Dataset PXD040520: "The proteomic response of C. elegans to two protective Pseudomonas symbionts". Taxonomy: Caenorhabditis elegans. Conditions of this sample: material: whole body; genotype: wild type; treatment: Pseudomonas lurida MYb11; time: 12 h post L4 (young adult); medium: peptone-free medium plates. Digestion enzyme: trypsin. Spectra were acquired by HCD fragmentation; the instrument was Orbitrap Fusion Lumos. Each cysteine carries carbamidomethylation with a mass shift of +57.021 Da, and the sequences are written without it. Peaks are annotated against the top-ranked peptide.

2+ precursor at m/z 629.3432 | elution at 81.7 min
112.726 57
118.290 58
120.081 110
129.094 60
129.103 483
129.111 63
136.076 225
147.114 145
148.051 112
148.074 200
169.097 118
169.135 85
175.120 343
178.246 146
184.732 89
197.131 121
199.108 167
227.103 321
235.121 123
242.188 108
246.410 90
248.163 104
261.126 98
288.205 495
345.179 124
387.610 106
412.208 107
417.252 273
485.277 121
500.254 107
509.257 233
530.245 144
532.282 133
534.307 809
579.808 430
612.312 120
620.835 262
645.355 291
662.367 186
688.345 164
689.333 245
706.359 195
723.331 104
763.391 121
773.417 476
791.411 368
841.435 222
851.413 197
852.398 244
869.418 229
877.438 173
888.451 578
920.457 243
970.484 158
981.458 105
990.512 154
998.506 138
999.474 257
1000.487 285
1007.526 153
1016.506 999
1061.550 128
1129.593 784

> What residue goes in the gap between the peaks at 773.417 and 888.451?
Between the peaks lies a gap of 115.034, matching aspartate (D), for which the residue mass is 115.027.

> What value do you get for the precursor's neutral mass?
(m/z − 1.00728) × 2 = 1256.672 Da.

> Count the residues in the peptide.
The peptide is 10 residues long.

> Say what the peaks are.
y1+ +R (175.120), y2+ +L (288.205), y3+ +E (417.252), y4+ +D (532.282), y5+ +L (645.355), y6+ +Q (773.417), y7+ +D (888.451), y8+ +Q (1016.506), y9+ +L (1129.593), b2+ +KL (242.188), b4+ +QD (485.277), b7+ +QLD (841.435), b8+ +E (970.484), y8-H2O+ (998.506), y8-NH3+ (999.474), y8-NH3++ (500.254), precursor-NH3++ (620.835)

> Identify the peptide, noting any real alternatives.
1) KLQDQLDELR: near certain

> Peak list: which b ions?
b2, b4, b7 and b8.